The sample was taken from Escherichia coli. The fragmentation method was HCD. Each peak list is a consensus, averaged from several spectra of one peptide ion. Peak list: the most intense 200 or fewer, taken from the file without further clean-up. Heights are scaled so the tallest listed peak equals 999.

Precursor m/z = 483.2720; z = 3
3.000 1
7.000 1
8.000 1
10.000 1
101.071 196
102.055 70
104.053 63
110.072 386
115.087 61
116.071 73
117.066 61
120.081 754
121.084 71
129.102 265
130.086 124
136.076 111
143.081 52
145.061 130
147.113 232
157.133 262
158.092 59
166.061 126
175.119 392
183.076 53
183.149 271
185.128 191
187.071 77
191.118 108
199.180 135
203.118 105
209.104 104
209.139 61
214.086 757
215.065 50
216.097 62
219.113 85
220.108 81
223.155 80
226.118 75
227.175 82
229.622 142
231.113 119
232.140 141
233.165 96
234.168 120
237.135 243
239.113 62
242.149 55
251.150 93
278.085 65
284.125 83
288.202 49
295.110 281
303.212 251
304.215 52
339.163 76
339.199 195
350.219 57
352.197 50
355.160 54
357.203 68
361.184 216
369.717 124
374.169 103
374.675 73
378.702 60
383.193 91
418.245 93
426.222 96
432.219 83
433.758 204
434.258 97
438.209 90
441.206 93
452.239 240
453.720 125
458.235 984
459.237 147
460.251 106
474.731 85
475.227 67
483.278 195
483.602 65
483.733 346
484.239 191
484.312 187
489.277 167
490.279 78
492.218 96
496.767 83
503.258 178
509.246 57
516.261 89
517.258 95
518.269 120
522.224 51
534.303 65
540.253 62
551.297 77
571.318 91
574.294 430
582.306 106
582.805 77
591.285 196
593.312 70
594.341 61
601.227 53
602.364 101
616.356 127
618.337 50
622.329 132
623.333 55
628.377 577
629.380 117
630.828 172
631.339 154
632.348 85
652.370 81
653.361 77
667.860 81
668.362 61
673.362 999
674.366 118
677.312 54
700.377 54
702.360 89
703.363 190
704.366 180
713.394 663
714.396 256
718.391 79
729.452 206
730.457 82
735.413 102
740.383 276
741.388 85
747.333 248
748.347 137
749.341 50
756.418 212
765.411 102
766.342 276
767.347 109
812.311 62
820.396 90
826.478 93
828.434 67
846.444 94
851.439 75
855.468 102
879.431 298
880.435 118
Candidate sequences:
1. LAAQTHIPLAAGER: 99%
Bonds covered: 8 of 13
Taxon: Escherichia coli
Order not fixed by the main ion series: A3-H6, P8-L9, G12-E13
Fragment ions: imm(Q) at 101.071 | imm(E) at 102.055 | imm(H) at 110.072 | a2 at 157.133 | y1-17 at 158.092 | y1 at 175.119 | b2 at 185.128 | y7(2+) at 357.203 | y3 at 361.184 | y4 at 432.219 | prec(3+) at 483.278 | y5 at 503.258 | a6 at 594.341 | b6 at 622.329 | b6 isotope at 623.333 | y13(2+) at 667.860 | y13(2+) isotope at 668.362 | y7 at 713.394 | y7 isotope at 714.396 | b7-17 at 718.391 | b7 at 735.413 | y8 at 826.478